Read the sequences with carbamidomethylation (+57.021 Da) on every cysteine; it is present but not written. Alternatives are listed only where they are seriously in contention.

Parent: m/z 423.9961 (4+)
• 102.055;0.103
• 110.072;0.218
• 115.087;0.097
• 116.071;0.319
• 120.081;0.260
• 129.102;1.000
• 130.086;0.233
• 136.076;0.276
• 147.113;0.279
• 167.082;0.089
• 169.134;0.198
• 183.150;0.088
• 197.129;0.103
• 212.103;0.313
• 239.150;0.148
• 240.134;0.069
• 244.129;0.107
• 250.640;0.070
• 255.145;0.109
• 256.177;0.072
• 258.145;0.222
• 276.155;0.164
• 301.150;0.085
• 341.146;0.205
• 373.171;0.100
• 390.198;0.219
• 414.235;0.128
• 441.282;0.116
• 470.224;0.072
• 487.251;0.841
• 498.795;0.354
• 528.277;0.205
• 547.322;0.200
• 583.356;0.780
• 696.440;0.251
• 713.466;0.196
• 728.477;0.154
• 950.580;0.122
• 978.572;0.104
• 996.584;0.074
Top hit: VRLVDIKGDPIPNEK, probability 99%
Chemical formula: C75H129N21O23
Calculated monoisotopic mass: 1691.9570 Da
Precursor mass error: -1.0 ppm
Backbone bonds with an ion: 10 of 14
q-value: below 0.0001
Protein match: Murinoglobulin-1 (Mug1, P28665)
Residues the ladder does not order: V1-R2, L3-D5, K7-G8
Identified fragments:
102.055: E immonium
120.081: b2-NH3^2
129.102: y1-H2O
130.086: y1-NH3
147.113: y1
212.103: int. PN
239.150: b2-NH3
244.129: y4^2
256.177: b2
258.145: y2-H2O
276.155: y2
301.150: int. KGD
341.146: int. PNE
373.171: y3-NH3
390.198: y3
414.235: int. DIKG
441.282: b8^2
470.224: y4-NH3
487.251: y4
498.795: b9^2
547.322: b10^2
583.356: b5
696.440: b6
978.572: b9-H2O
996.584: b9

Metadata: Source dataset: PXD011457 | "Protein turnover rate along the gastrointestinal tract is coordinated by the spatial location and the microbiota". Sampled organism(s): Mus musculus. Protease: trypsin. Fragmentation method: HCD.